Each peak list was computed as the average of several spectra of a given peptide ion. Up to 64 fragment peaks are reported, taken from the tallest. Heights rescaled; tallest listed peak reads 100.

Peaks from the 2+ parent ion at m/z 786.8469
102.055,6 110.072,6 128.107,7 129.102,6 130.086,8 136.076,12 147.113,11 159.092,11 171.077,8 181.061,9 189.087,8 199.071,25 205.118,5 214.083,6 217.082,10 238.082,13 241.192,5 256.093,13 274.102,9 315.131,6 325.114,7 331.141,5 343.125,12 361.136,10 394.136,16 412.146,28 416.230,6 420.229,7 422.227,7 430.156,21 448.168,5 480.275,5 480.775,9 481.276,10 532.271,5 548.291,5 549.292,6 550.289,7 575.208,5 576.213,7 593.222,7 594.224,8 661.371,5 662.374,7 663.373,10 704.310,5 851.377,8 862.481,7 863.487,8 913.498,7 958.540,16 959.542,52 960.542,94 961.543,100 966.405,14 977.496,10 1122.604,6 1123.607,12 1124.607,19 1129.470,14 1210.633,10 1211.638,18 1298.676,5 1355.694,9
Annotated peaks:
704.310 y5
851.377 y6
966.405 y7
1129.470 y8
136.076 Y immonium
159.092 W immonium
Shortlist:
* LSGWYDFNDNWR: strong
Modifications: none | Formula: C73H93N19O21 | Monoisotopic mass: 1571.6793 Da | Explained intensity: 8% | Backbone bonds with an ion: 4 of 11 | Taxon: Escherichia coli | Stretches of unproven order: L1-W4, N8-R12

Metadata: The sample was obtained from Escherichia coli. Fragmented using HCD.